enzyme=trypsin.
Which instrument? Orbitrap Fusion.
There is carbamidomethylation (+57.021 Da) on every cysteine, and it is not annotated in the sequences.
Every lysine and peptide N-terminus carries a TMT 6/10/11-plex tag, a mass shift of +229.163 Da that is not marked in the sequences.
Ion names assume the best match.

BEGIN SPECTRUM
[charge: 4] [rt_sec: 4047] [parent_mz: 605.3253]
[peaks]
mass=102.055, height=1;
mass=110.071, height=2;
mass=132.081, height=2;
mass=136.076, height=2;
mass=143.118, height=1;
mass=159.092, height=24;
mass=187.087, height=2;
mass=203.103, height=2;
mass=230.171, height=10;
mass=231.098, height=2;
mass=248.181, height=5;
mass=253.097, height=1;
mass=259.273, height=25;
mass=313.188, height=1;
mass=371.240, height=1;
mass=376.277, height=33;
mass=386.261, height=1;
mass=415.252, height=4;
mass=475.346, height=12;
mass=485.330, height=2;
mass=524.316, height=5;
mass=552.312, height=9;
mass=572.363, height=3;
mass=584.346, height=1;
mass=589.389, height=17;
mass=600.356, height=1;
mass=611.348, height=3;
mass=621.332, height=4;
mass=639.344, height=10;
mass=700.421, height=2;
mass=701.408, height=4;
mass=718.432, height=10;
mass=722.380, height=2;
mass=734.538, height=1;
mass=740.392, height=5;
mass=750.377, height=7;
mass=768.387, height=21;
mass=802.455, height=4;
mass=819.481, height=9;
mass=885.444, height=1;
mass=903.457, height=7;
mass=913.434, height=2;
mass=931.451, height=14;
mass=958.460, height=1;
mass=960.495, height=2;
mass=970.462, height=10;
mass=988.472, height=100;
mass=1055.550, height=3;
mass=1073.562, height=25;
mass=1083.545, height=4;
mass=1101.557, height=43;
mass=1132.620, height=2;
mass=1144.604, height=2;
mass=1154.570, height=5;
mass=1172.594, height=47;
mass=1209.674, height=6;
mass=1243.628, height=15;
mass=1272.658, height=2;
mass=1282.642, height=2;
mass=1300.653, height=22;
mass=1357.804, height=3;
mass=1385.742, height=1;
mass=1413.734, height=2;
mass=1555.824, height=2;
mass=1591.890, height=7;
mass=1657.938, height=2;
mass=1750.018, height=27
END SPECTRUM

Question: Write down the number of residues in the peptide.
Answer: The peptide has 18 residues.

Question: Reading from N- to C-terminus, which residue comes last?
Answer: It is lysine (K).

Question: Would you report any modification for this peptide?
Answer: No, none to report.

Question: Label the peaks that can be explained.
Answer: 988.472 (b7); 1172.594 (b9); 1101.557 (b8); 376.277 (y1); 1073.562 (a8); 159.092 (W immonium); 1300.653 (b11); 768.387 (b5); 589.389 (y3); 1243.628 (b10); 931.451 (b6); 475.346 (y2); 230.171 (tag ion); 970.462 (b7-H2O); 718.432 (y4); 639.344 (b4); 819.481 (y5); 552.312 (b3); 750.377 (b5-H2O); 903.457 (a6); 740.392 (a5); 524.316 (a3); 1083.545 (b8-H2O); 415.252 (b2); 621.332 (b4-H2O); 701.408 (y4-NH3); 802.455 (y5-NH3); 572.363 (y3-NH3); 611.348 (a4); 110.071 (H immonium); 203.103 (TE-CO internal); 913.434 (b6-H2O); 1144.604 (a9); 231.098 (TE internal); 1413.734 (b12); 700.421 (y4-H2O); 1272.658 (a11); 136.076 (Y immonium); 1282.642 (b11-H2O); 1385.742 (a12); 313.188 (GLAA internal); 102.055 (E immonium)

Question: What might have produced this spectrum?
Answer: ANHSEYGLAAGLWTENVK, 0.99